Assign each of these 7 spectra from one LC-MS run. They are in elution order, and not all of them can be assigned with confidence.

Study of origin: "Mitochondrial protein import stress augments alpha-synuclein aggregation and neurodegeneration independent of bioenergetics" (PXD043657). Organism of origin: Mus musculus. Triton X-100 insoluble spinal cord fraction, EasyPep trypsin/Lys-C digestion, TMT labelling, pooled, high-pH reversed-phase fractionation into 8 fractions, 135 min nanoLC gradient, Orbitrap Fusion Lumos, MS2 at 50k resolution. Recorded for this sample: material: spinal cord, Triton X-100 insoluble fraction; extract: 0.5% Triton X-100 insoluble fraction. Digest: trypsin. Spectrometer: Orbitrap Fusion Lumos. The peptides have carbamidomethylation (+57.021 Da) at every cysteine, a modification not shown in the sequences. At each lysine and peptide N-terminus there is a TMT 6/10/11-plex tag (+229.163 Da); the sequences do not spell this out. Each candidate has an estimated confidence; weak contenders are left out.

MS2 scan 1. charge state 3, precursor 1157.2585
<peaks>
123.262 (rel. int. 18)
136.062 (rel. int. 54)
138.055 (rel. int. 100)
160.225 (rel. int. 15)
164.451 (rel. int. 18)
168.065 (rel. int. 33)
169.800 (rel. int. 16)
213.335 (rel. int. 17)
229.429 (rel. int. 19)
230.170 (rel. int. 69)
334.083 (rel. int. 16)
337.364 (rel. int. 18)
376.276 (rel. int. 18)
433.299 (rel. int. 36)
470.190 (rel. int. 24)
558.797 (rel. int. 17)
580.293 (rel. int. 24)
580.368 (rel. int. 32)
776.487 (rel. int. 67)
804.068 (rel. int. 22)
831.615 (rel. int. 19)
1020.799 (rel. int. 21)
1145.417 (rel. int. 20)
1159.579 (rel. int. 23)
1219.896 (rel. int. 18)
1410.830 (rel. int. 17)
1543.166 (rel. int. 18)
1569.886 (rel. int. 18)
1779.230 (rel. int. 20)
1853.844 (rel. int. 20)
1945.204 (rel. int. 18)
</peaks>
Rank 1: EESLAREDSPLGSPGSQPGTPDEQPVFGK 60%
Marked peaks:
m/z 376.28: y1
m/z 433.30: y2
m/z 580.37: y3
m/z 776.49: y5
m/z 1159.58: b8
m/z 580.29: b8++
m/z 470.19: internal-PDEQ
m/z 230.17: cleaved tag

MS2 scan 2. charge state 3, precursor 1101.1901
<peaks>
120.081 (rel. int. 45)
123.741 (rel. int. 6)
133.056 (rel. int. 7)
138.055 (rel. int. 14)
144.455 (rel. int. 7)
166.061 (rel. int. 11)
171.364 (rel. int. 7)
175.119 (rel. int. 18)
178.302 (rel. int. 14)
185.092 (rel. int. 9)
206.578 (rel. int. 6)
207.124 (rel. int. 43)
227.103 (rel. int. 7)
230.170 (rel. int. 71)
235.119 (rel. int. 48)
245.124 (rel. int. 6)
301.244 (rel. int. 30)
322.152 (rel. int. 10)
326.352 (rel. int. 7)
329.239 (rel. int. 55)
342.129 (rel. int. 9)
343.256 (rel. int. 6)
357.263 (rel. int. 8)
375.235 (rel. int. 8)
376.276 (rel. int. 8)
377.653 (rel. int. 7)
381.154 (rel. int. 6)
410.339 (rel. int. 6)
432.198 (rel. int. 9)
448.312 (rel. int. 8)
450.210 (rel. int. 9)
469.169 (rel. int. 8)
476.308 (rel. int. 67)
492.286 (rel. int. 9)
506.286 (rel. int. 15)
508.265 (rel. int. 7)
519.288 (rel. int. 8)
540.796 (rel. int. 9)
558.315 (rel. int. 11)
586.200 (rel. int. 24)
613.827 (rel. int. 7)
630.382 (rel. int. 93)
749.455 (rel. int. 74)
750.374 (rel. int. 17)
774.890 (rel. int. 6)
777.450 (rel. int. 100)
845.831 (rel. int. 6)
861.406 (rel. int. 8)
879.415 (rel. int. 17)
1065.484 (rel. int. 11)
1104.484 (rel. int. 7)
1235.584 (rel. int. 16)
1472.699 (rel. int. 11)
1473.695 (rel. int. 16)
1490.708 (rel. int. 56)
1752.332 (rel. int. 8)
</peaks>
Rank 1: VFPGFPHSQPEDEDPSAGLGEEGSSGSLSR 90%
Marked peaks:
m/z 175.12: y1
m/z 375.24: y3
m/z 519.29: y5
m/z 750.37: y8
m/z 879.42: y9
m/z 1065.48: y11
m/z 1235.58: y13
m/z 1490.71: y16
m/z 329.24: b1
m/z 476.31: b2
m/z 630.38: b4
m/z 777.45: b5
m/z 506.29: b7++
m/z 613.83: b9++
m/z 245.12: y2-NH3
m/z 861.41: y9-H2O
m/z 1472.70: y16-H2O
m/z 1473.70: y16-NH3
m/z 540.80: b8-H2O++
m/z 301.24: a1
m/z 448.31: a2
m/z 749.46: a5
m/z 185.09: internal-PS
m/z 207.12: internal-PH-CO
m/z 227.10: internal-PE
m/z 235.12: internal-PH
m/z 322.15: internal-PHS
m/z 342.13: internal-PED
m/z 450.21: internal-PHSQ
m/z 586.20: internal-PEDED
m/z 120.08: Imm-F
m/z 230.17: cleaved tag

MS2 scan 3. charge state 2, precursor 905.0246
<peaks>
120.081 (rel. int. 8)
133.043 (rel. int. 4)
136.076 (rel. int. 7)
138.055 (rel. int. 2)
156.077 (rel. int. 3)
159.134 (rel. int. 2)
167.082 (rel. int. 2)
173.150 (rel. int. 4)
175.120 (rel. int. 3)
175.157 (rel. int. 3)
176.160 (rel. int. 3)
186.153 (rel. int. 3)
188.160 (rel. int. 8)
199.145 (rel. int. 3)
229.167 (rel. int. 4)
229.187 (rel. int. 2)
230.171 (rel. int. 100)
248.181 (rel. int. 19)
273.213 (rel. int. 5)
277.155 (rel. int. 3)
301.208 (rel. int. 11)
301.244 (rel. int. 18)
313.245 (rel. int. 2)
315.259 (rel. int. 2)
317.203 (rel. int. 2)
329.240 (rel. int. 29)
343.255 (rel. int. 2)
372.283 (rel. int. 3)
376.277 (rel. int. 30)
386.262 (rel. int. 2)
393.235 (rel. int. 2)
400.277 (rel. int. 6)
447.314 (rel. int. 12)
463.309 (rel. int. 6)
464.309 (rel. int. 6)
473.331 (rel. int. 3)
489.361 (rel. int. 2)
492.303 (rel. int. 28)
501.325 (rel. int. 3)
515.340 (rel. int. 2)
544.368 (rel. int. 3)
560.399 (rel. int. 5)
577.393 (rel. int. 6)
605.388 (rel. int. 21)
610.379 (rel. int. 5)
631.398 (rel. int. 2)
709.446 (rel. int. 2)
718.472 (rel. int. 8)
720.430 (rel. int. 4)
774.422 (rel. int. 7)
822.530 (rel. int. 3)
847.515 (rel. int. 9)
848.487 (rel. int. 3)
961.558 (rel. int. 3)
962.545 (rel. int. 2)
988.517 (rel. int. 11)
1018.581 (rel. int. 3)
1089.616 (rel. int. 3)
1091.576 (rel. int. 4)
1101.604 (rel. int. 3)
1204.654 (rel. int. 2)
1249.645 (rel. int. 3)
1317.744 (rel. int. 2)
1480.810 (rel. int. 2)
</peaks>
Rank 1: VYLLENGACIAK 99%
Marked peaks:
m/z 376.28: y1
m/z 447.31: y2
m/z 560.40: y3
m/z 720.43: y4
m/z 848.49: y6
m/z 1091.58: y8
m/z 1204.65: y9
m/z 1317.74: y10
m/z 1480.81: y11
m/z 329.24: b1
m/z 492.30: b2
m/z 605.39: b3
m/z 718.47: b4
m/z 847.52: b5
m/z 961.56: b6
m/z 1018.58: b7
m/z 1089.62: b8
m/z 1249.65: b9
m/z 301.24: a1
m/z 464.31: a2
m/z 577.39: a3
m/z 277.16: internal-YL
m/z 133.04: Imm-C(cam)
m/z 136.08: Imm-Y
m/z 230.17: cleaved tag
Apparently also in the isolation window: AVTGTDVDIVFSK, charge 2, m/z 905.53; its peaks: b2 400.28, y2 463.31, b3 501.33, y3 610.38, y4 709.45, b6 774.42, y5 822.53, b8 988.52, b9 1101.60

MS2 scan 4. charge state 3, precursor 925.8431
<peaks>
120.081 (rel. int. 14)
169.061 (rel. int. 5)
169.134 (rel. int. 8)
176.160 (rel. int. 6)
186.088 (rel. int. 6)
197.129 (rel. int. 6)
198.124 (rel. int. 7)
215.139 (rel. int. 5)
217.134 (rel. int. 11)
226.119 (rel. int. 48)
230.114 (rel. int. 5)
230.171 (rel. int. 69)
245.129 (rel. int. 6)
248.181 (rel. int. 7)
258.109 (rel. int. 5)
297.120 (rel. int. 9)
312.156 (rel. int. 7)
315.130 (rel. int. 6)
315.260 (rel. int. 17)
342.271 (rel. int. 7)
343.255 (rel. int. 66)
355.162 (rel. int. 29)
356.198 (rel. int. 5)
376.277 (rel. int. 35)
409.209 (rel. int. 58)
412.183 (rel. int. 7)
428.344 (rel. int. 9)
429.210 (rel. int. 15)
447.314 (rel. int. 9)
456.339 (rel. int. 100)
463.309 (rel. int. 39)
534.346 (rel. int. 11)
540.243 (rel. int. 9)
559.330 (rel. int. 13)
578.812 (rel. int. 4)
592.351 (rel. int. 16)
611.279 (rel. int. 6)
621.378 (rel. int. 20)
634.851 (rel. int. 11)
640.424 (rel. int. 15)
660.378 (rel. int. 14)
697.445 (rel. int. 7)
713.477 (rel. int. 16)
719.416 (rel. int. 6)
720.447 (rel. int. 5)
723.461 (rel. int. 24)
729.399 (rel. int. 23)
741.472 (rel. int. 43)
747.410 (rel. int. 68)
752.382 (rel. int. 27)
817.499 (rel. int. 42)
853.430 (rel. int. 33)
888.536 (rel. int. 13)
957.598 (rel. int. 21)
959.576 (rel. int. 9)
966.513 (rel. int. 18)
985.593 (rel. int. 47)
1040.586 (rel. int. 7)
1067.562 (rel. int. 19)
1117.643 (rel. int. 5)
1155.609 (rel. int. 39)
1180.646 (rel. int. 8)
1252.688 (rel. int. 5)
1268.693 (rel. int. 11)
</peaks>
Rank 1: IIPSTPFPQEGQALTLTCESK 99%
Marked peaks:
m/z 376.28: y1
m/z 463.31: y2
m/z 592.35: y3
m/z 752.38: y4
m/z 853.43: y5
m/z 966.51: y6
m/z 1067.56: y7
m/z 1180.65: y8
m/z 343.26: b1
m/z 456.34: b2
m/z 640.42: b4
m/z 741.47: b5
m/z 985.59: b7
m/z 723.46: b5-H2O
m/z 315.26: a1
m/z 428.34: a2
m/z 713.48: a5
m/z 957.60: a7
m/z 186.09: internal-GQ
m/z 197.13: internal-LT-H2O
m/z 198.12: internal-PQ-CO
m/z 215.14: internal-LT
m/z 217.13: internal-PF-CO
m/z 226.12: internal-PQ
m/z 230.11: internal-QE-CO
m/z 245.13: internal-PF
m/z 258.11: internal-QE
m/z 297.12: internal-QEG-H2O
m/z 315.13: internal-QEG
m/z 355.16: internal-PQE
m/z 412.18: internal-PQEG
m/z 540.24: internal-PQEGQ
m/z 611.28: internal-PQEGQA
m/z 120.08: Imm-F
m/z 230.17: cleaved tag

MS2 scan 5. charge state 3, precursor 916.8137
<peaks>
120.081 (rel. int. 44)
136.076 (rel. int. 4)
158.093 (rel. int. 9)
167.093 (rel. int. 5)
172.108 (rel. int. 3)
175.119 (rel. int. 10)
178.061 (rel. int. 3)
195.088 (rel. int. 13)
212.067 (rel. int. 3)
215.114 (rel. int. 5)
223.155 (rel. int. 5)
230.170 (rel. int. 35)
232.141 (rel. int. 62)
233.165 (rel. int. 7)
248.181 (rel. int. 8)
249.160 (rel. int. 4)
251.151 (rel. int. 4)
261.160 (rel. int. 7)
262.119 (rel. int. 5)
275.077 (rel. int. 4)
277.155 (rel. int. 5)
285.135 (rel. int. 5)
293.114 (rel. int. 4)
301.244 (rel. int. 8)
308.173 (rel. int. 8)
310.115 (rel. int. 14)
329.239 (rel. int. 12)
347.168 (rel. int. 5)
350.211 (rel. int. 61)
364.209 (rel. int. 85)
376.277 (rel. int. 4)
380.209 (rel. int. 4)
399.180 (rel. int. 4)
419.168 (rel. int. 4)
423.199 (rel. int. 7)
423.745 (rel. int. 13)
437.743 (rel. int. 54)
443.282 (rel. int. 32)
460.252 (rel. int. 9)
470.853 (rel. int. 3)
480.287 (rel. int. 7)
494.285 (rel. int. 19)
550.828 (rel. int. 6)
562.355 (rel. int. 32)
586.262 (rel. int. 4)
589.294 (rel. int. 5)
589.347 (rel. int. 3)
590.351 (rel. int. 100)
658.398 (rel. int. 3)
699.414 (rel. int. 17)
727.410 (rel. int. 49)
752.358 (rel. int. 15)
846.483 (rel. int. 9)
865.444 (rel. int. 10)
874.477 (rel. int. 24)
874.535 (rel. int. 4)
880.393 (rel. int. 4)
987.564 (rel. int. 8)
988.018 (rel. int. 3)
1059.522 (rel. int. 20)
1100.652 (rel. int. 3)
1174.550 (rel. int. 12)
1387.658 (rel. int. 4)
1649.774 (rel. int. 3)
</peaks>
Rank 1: VNFHFILFNNVDGHLYELDGR 99%
Marked peaks:
m/z 175.12: y1
m/z 232.14: y2
m/z 347.17: y3
m/z 460.25: y4
m/z 589.29: y5
m/z 752.36: y6
m/z 865.44: y7
m/z 1059.52: y9
m/z 1174.55: y10
m/z 1387.66: y12
m/z 329.24: b1
m/z 443.28: b2
m/z 590.35: b3
m/z 727.41: b4
m/z 364.21: b4++
m/z 874.48: b5
m/z 437.74: b5++
m/z 987.56: b6
m/z 494.29: b6++
m/z 1100.65: b7
m/z 550.83: b7++
m/z 158.09: y1-NH3
m/z 215.11: y2-NH3
m/z 301.24: a1
m/z 562.36: a3
m/z 699.41: a4
m/z 846.48: a5
m/z 167.09: internal-GH-CO
m/z 195.09: internal-GH
m/z 223.16: internal-HL-CO
m/z 233.17: internal-FI-CO
m/z 249.16: internal-LY-CO
m/z 251.15: internal-HL
m/z 261.16: internal-FI
m/z 262.12: internal-NF
m/z 277.16: internal-LY
m/z 285.14: internal-FH
m/z 293.11: internal-YE
m/z 308.17: internal-GHL
m/z 310.12: internal-DGH
m/z 399.18: internal-NFH
m/z 423.20: internal-DGHL
m/z 120.08: Imm-F
m/z 136.08: Imm-Y
m/z 230.17: cleaved tag

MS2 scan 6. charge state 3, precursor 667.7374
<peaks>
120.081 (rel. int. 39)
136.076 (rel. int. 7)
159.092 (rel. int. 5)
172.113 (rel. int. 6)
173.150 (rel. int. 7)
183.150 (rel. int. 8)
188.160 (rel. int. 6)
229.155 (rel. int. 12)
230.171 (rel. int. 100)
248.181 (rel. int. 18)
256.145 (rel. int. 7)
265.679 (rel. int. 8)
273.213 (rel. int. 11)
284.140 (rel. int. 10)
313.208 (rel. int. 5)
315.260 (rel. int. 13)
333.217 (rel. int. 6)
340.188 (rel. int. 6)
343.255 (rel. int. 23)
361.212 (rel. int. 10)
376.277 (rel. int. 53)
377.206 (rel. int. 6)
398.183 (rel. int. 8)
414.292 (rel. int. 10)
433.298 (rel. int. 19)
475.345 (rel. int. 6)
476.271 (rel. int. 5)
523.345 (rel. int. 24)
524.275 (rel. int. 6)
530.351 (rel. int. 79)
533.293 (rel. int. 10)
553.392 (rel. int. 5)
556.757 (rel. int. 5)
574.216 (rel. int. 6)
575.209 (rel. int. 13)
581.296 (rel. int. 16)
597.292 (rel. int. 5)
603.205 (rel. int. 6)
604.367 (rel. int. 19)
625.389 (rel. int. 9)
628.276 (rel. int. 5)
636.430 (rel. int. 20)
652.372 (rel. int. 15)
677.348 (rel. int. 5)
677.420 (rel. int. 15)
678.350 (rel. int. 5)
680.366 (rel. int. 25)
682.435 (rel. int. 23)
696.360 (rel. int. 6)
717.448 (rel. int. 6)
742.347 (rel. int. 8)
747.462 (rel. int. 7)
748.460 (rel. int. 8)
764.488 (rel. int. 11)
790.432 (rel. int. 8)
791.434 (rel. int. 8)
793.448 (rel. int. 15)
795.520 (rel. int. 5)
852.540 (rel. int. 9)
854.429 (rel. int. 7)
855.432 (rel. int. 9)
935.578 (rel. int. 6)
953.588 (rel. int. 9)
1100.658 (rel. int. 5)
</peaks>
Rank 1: LPLELGTFHQLFK 99%
Marked peaks:
m/z 376.28: y1
m/z 523.35: y2
m/z 636.43: y3
m/z 764.49: y4
m/z 343.26: b1
m/z 553.39: b3
m/z 682.44: b4
m/z 795.52: b5
m/z 852.54: b6
m/z 953.59: b7
m/z 1100.66: b8
m/z 747.46: y4-NH3
m/z 935.58: b7-H2O
m/z 315.26: a1
m/z 340.19: internal-PLE
m/z 120.08: Imm-F
m/z 230.17: cleaved tag

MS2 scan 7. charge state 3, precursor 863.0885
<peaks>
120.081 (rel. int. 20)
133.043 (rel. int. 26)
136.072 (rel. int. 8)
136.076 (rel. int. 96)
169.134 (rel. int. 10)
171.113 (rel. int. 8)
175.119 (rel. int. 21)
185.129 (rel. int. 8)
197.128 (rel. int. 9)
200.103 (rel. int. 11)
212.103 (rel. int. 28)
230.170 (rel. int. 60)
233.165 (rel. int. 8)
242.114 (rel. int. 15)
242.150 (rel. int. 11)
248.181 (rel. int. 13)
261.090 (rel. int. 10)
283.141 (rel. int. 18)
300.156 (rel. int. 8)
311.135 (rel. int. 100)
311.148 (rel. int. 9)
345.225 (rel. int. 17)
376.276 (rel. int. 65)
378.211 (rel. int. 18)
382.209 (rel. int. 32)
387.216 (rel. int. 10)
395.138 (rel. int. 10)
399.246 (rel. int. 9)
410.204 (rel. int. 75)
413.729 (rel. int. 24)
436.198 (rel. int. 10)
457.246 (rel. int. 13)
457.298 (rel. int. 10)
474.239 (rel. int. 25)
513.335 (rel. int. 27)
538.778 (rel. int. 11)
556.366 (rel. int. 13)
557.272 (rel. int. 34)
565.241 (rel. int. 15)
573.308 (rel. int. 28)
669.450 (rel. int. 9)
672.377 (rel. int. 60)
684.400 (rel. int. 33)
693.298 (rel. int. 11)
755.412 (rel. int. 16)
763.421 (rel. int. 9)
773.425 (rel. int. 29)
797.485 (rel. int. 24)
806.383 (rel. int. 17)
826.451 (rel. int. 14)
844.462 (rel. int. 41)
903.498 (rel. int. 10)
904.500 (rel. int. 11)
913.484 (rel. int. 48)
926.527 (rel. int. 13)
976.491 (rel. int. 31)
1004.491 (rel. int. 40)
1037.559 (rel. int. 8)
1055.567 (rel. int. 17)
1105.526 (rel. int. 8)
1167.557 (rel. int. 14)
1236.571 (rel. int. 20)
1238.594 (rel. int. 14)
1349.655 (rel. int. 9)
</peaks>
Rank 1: EDVVTACYALMELGIQECTR 99%
Marked peaks:
m/z 175.12: y1
m/z 436.20: y3
m/z 565.24: y4
m/z 693.30: y5
m/z 806.38: y6
m/z 976.49: y8
m/z 1105.53: y9
m/z 1236.57: y10
m/z 1349.66: y11
m/z 474.24: b2
m/z 573.31: b3
m/z 672.38: b4
m/z 773.43: b5
m/z 844.46: b6
m/z 1004.49: b7
m/z 1167.56: b8
m/z 1238.59: b9
m/z 755.41: b5-H2O
m/z 826.45: b6-H2O
m/z 300.16: internal-ELG
m/z 395.14: internal-ACY
m/z 133.04: Imm-C(cam)
m/z 136.08: Imm-Y
m/z 230.17: cleaved tag